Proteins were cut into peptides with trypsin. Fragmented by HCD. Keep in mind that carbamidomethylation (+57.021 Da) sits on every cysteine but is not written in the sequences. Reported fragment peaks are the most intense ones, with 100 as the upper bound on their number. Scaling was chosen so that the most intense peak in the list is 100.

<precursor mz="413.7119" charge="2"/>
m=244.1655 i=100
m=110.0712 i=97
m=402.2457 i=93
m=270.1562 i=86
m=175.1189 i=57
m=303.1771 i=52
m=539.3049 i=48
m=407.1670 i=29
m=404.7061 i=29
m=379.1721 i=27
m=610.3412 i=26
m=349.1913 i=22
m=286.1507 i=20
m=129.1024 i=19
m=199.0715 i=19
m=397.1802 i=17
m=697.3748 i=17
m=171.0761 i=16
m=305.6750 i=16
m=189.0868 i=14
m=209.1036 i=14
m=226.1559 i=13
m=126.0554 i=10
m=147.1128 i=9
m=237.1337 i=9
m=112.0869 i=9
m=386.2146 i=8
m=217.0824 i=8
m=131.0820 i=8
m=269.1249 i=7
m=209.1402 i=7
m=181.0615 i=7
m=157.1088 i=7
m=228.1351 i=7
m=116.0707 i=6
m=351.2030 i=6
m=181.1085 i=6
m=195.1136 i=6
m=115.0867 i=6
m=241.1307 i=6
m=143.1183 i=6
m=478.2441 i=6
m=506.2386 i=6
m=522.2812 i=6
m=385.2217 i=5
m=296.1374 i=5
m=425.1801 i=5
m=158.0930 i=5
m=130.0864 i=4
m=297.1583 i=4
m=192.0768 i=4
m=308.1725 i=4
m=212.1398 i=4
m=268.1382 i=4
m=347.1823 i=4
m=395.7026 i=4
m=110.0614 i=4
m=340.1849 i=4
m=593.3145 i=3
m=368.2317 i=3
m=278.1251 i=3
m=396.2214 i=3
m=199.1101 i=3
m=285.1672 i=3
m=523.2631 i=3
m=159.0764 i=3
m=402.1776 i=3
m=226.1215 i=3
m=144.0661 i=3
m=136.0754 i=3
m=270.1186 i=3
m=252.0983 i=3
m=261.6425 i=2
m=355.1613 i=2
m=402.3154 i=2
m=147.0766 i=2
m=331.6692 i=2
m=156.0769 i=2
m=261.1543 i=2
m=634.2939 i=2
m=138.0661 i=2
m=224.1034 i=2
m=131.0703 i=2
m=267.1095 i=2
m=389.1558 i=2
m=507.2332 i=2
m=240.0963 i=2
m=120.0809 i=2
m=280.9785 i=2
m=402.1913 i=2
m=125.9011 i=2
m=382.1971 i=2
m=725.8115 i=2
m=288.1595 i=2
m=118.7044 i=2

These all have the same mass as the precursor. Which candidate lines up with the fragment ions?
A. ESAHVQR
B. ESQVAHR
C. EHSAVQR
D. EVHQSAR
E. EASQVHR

The answer is A.

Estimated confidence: 99%
Peak assignments:
y1: 175.1189
y2: 303.1771
y3: 402.2457
y4: 539.3049
y4(2+): 270.1562
y5: 610.3412
y5(2+): 305.6750
y6: 697.3748
y6(2+): 349.1913
b2: 217.0824
b4: 425.1801
y1-H2O: 157.1088
y1-NH3: 158.0930
y2-H2O: 285.1672
y2-NH3: 286.1507
y3-NH3: 385.2217
y4-NH3: 522.2812
y4-NH3(2+): 261.6425
y5-NH3: 593.3145
y5-NH3(2+): 297.1583
y6-H2O(2+): 340.1849
b2-H2O: 199.0715
b4-H2O: 407.1670
b5-H2O: 506.2386
b6-H2O: 634.2939
a2: 189.0868
a4: 397.1802
parent-H2O(2+): 404.7061
int SA-CO: 131.0820
int SA: 159.0764
int AH-CO: 181.1085
int AH: 209.1036
int HV-CO: 209.1402
int VQ: 228.1351
int HV: 237.1337
int SAH-H2O: 278.1251
int SAH: 296.1374
int AHV: 308.1725
imm H: 110.0712
imm R-NH3: 112.0869